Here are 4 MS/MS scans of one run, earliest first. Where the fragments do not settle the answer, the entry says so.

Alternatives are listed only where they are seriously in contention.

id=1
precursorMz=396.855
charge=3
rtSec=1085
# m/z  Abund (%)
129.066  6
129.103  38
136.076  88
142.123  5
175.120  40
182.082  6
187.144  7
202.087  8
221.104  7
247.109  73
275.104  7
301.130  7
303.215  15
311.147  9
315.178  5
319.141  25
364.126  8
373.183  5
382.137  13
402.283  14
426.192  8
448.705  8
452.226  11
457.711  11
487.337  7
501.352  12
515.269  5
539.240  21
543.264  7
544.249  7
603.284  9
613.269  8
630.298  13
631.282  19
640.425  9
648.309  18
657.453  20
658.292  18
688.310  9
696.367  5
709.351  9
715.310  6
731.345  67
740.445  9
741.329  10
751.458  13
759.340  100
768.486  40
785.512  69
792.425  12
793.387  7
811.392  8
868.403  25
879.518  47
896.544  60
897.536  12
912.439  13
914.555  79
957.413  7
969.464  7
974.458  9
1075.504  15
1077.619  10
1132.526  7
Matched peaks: no ion series assigned
Peptide candidates: not identified
Neutral mass: 1187.543 Da

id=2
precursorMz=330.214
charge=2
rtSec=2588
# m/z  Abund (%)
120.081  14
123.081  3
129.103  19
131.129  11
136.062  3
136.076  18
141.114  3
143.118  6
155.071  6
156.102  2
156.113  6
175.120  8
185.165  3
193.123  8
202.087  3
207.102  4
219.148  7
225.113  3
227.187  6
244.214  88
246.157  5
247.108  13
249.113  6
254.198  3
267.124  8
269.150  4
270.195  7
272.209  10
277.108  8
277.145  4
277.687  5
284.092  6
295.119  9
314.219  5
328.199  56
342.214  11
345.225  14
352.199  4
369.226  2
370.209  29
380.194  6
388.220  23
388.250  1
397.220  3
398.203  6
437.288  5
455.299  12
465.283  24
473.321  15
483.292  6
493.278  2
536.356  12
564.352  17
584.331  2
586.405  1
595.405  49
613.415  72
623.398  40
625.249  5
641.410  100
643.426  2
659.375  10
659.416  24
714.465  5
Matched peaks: no ion series assigned
Peptide candidates: no confident match
Neutral mass: 658.413 Da

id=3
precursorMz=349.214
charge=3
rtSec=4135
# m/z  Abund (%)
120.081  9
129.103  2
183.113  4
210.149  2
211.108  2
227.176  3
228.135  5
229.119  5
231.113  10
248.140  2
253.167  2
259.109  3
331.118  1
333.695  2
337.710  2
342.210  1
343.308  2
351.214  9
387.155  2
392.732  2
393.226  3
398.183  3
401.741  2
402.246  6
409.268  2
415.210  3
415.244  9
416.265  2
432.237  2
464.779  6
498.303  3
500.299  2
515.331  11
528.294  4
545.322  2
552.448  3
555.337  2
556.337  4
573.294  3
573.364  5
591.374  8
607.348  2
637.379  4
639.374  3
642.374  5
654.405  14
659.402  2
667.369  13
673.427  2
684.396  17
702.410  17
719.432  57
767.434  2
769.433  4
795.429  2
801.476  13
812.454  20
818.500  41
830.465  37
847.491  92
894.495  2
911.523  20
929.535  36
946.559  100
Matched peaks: 120.081 -> F immonium | 211.108 -> b2-NH3 | 228.135 -> b2 | 229.119 -> y2-NH3 | 402.246 -> y3 | 432.237 -> internal QFR | 464.779 -> b7(2+) | 498.303 -> y4-NH3 | 515.331 -> y4 | 545.322 -> internal QFRL | 573.364 -> internal FRLR | 654.405 -> y5-NH3 | 801.476 -> y6-NH3 | 818.500 -> y6 | 911.523 -> b7-NH3 | 929.535 -> y7-NH3 | 946.559 -> y7
Peptide candidates: {"VQFRLRQV": "95%"}
Neutral mass: 1044.620 Da

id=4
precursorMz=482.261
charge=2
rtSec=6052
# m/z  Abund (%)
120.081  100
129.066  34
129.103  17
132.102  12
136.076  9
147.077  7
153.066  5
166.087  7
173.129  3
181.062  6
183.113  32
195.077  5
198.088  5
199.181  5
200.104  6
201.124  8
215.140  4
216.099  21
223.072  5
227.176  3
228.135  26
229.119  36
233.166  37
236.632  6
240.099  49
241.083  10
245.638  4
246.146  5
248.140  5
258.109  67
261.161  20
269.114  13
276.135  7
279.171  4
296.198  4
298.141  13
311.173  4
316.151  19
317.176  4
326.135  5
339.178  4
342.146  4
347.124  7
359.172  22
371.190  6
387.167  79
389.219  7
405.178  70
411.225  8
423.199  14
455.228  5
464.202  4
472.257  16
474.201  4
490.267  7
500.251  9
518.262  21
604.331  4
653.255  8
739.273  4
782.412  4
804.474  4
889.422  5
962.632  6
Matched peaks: 120.081 -> F immonium | 132.102 -> y1 | 228.135 -> y2-H2O | 229.119 -> y2-NH3 | 240.099 -> b2-H2O | 241.083 -> b2-NH3 | 246.146 -> y2 | 258.109 -> b2 | 316.151 -> y3-NH3 | 371.190 -> b3 | 490.267 -> a4 | 500.251 -> b4-H2O | 518.262 -> b4
Peptide candidates: {"QELFISNI": "85%"}
Neutral mass: 962.507 Da

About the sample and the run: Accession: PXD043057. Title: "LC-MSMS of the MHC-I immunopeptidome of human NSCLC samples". Species of origin: Homo sapiens. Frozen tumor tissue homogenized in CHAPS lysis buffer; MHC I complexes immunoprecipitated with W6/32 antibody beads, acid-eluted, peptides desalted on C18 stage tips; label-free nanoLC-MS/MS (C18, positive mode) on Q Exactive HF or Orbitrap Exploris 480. Conditions of this sample: material: lung tumor tissue; clinical group: non-small cell lung carcinoma; extract: MHC class I immunoprecipitation (W6/32), eluted peptides. The spectra come from peptides that were not subjected to protease digestion.